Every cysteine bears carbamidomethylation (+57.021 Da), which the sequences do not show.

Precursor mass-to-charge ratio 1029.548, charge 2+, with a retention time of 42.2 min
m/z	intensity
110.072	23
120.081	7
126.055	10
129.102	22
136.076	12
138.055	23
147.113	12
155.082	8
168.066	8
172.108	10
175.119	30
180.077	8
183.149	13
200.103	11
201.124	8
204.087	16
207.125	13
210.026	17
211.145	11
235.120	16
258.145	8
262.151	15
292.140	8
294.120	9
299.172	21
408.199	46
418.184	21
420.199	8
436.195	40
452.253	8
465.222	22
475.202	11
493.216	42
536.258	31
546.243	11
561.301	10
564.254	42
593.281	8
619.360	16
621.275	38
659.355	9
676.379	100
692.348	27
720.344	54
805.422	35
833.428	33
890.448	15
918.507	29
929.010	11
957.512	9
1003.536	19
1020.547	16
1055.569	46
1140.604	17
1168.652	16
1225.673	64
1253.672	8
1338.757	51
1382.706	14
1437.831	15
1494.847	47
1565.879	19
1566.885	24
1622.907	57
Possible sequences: {"SGGPHGAGVLGLHLEGPFISR": "99%"}
Formula: C92H144N28O26
Backbone bonds with an ion: 15 of 20
Protein's organism: Homo sapiens
Measured neutral mass: 2057.081 Da
Order taken from the database: S1-G3, P4-H5, P17-I19
Labelled peaks:
* 110.072 = Imm-H
* 120.081 = Imm-F
* 155.082 = internal GP
* 175.119 = y1+
* 201.124 = internal IS
* 207.125 = internal PH-CO
* 235.120 = internal PH
* 262.151 = y2+
* 292.140 = internal GPH
* 408.199 = a5+
* 418.184 = b5-H2O+
* 420.199 = internal PHGAG
* 436.195 = b5+
* 465.222 = a6+
* 475.202 = b6-H2O+
* 493.216 = b6+
* 536.258 = a7+
* 546.243 = b7-H2O+
* 564.254 = b7+
* 593.281 = a8+
* 619.360 = y5+
* 621.275 = b8+
* 659.355 = y6-NH3+
* 676.379 = y6+
* 692.348 = a9+
* 720.344 = b9+
* 805.422 = y7+
* 833.428 = b10+
* 890.448 = b11+
* 918.507 = y8+
* 929.010 = y18++
* 1003.536 = b12+
* 1020.547 = p-H2O++
* 1055.569 = y9+
* 1140.604 = b13+
* 1168.652 = y10+
* 1225.673 = y11+
* 1253.672 = b14+
* 1338.757 = y12+
* 1437.831 = y13+
* 1494.847 = y14+
* 1565.879 = y15+
* 1566.885 = y15+ isotope
* 1622.907 = y16+

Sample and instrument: The sample analysed here came from Homo sapiens. Experimental condition: material: ejaculated spermatozoa. Cleavage enzyme: trypsin. Fragmentation type: HCD.